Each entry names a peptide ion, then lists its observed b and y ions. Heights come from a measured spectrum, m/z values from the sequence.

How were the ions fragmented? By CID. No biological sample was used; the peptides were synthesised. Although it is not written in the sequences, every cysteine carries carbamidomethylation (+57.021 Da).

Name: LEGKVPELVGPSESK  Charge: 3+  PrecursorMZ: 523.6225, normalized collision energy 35
234.145 / 6.00 "y2"
243.134 / 17.00 "b2"
274.140 / 11.00 "y5^2+"
302.650 / 10.00 "y6^2+"
352.185 / 16.00 "y7^2+"
363.187 / 2.00 "y3"
377.211 / 4.00 "b7^2+"
408.727 / 5.00 "y8^2+"
428.250 / 3.00 "b4"
433.753 / 30.00 "b8^2+"
450.219 / 4.00 "y4"
483.287 / 30.00 "b9^2+"
511.798 / 14.00 "b10^2+"
527.319 / 7.00 "b5"
547.272 / 40.99 "y5"
571.309 / 2.00 "y11^2+"
604.294 / 100.00 "y6"
624.372 / 4.00 "b6"
663.867 / 54.98 "y13^2+"
668.361 / 5.00 "b13^2+"
703.362 / 27.00 "y7"
728.388 / 12.00 "y14^2+"
753.414 / 10.00 "b7"
816.446 / 4.00 "y8"
866.498 / 30.00 "b8"
965.567 / 6.00 "b9"
1022.588 / 2.00 "b10"
1042.542 / 3.00 "y10"

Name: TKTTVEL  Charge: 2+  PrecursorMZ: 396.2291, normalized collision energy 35
132.102 / 29.00 "y1"
230.150 / 26.00 "b2"
261.145 / 18.99 "y2"
266.160 / 2.00 "b5^2+"
331.198 / 34.01 "b3"
360.213 / 10.00 "y3"
432.245 / 9.00 "b4"
461.261 / 2.00 "y4"
531.314 / 43.99 "b5"
562.308 / 37.99 "y5"
660.356 / 100.00 "b6"
690.403 / 2.00 "y6"

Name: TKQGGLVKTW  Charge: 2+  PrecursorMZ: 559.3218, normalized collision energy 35
205.097 / 34.79 "y1"
230.150 / 71.73 "b2"
306.145 / 67.38 "y2"
323.700 / 4.35 "y5^2+"
342.706 / 6.52 "b7^2+"
358.208 / 45.65 "b3"
380.721 / 2.17 "y7^2+"
406.753 / 6.52 "b8^2+"
415.230 / 8.70 "b4"
434.240 / 54.35 "y3"
444.751 / 6.52 "y8^2+"
457.277 / 91.31 "b9^2+"
472.251 / 8.70 "b5"
508.798 / 26.10 "y9^2+"
533.308 / 39.14 "y4"
585.336 / 23.91 "b6"
646.392 / 8.70 "y5"
684.404 / 65.23 "b7"
703.414 / 17.40 "y6"
760.435 / 91.31 "y7"
812.499 / 95.65 "b8"
888.494 / 100.00 "y8"
913.547 / 21.74 "b9"

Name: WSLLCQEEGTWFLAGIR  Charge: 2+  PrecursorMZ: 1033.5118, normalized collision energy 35
345.224 / 18.01 "y3"
387.203 / 9.00 "b3"
416.262 / 43.99 "y4"
482.274 / 4.00 "y8^2+"
500.287 / 11.00 "b4"
529.346 / 37.99 "y5"
660.317 / 10.00 "b5"
676.414 / 79.98 "y6"
783.872 / 6.00 "y13^2+"
788.376 / 11.00 "b6"
840.414 / 15.00 "y14^2+"
862.493 / 62.01 "y7"
896.956 / 29.00 "y15^2+"
917.419 / 21.00 "b7"
940.472 / 7.00 "y16^2+"
963.541 / 29.00 "y8"
1020.562 / 100.00 "y9"
1046.461 / 5.00 "b8"
1103.483 / 6.00 "b9"
1149.605 / 66.99 "y10"
1204.530 / 15.00 "b10"
1278.648 / 60.01 "y11"
1390.610 / 18.99 "b11"
1406.706 / 52.98 "y12"
1537.678 / 15.00 "b12"
1566.737 / 96.00 "y13"
1650.762 / 15.00 "b13"
1679.821 / 27.00 "y14"
1721.799 / 20.00 "b14"
1778.821 / 2.00 "b15"
1792.905 / 3.00 "y15"
1891.905 / 11.00 "b16"

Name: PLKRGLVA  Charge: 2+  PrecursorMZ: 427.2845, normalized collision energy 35
189.123 / 3.00 "y2"
211.144 / 7.00 "b2"
322.216 / 2.00 "y6^2+"
333.227 / 7.00 "b6^2+"
339.239 / 2.00 "b3"
378.758 / 7.00 "y7^2+"
382.761 / 100.00 "b7^2+"
495.340 / 1.00 "b4"
515.330 / 3.00 "y5"
643.425 / 15.00 "y6"
665.446 / 6.00 "b6"
756.509 / 5.00 "y7"
764.514 / 2.00 "b7"